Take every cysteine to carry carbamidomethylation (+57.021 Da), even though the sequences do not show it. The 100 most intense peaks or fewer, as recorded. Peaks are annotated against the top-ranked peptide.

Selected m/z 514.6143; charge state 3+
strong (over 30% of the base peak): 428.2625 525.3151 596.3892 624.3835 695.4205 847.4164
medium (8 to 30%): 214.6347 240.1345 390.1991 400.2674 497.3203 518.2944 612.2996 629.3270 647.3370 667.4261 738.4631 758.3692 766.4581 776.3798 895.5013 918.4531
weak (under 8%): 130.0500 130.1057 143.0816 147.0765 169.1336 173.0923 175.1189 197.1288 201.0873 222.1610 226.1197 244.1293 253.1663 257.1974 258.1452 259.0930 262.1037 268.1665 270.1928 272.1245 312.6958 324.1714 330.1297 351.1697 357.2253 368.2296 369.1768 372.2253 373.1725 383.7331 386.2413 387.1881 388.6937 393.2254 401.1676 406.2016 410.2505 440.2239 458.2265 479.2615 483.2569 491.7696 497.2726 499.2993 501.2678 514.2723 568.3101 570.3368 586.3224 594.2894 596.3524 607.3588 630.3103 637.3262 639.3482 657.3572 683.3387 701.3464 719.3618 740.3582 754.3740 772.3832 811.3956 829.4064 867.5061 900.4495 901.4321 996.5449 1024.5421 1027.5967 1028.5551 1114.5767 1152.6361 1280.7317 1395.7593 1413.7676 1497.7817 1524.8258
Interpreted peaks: 130.0500 y1-NH3 | 143.0816 internal-AA | 147.0765 y1 | 169.1336 internal-PV-CO | 173.0923 internal-AE-CO | 197.1288 internal-PV | 201.0873 internal-AE | 214.6347 b4++ | 240.1345 internal-EK-H2O | 244.1293 internal-KD | 253.1663 b2-NH3 | 257.1974 internal-KK | 258.1452 internal-EK | 259.0930 internal-EE | 262.1037 y2 | 268.1665 internal-APV | 270.1928 b2 | 272.1245 internal-AAE | 312.6958 b6++ | 324.1714 y5++ | 330.1297 internal-AEE | 357.2253 b3 | 368.2296 internal-EKK-H2O | 369.1768 internal-EEK-H2O | 372.2253 internal-KKD | 373.1725 y3-NH3 | 383.7331 b8++ | 386.2413 internal-EKK | 387.1881 internal-EEK | 388.6937 y6++ | 390.1991 y3 | 400.2674 a4 | 401.1676 internal-AAEE | 410.2505 b4-H2O | 428.2625 b4 | 458.2265 internal-AEEK | 497.3203 a5 | 501.2678 y4-NH3 | 518.2944 y4 | 525.3151 b5 | 568.3101 b11-NH3++ | 596.3892 a6 | 607.3588 b6-NH3 | 624.3835 b6 | 629.3270 y5-H2O | 630.3103 y5-NH3 | 647.3370 y5 | 667.4261 a7 | 695.4205 b7 | 738.4631 a8 | 758.3692 y6-H2O | 766.4581 b8 | 776.3798 y6 | 829.4064 y7-H2O | 847.4164 y7 | 867.5061 a9 | 895.5013 b9 | 900.4495 y8-H2O | 901.4321 y8-NH3 | 918.4531 y8 | 996.5449 a10 | 1024.5421 b10 | 1114.5767 y10 | 1152.6361 b11 | 1280.7317 b12 | 1395.7593 b13
Suggested sequence: LRSAPVAAEEKKDQ
Estimated confidence: confident, 99%
Competing matches: none
PTMs: none
Monoisotopic mass: 1540.8209 Da
Precursor mass error: +0.1 ppm
Matched intensity: 88%
Protein match: Reticulon-like protein (ret-1, G5EDI2)
Organism: Caenorhabditis elegans

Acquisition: Origin (species): Caenorhabditis elegans. Recorded for this sample: strain: syp-4::ha(ie29); gfp::cosa-1(meIs8); genotype: HA-tagged SYP-4, GFP-tagged COSA-1; material: meiotic nuclei from germline; time: young adult (48 hours after L1); medium: peptone-enriched nematode growth medium with E. coli OP50; treatment: bait: anti-HA antibody (SYP-4::HA); extract: anti-HA immunoprecipitation, in-gel digestion. Proteolysis: chymotrypsin.